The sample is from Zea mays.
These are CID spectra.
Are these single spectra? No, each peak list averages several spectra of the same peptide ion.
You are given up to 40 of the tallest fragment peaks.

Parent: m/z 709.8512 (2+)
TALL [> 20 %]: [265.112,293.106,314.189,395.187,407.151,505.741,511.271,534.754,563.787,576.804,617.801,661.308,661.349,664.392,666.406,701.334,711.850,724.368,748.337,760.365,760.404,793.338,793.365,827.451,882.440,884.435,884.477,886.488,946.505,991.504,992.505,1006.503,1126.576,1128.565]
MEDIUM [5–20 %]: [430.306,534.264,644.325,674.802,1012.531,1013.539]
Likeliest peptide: YENQGYSFLLGK
Confidence in the match: 0.99
Modifications: none
Order not shown by the fragments: Y1-E2, S7-K12
Peak labels:
- y8, 884.477
- y6, 664.392
- a2, 265.112
- y7, 827.451
- b2, 293.106
- y10, 1126.576
- precursor-NH3 2+, 701.334
- y10 2+, 563.787
- b3, 407.151
- y9 isotope, 1013.539
- y9, 1012.531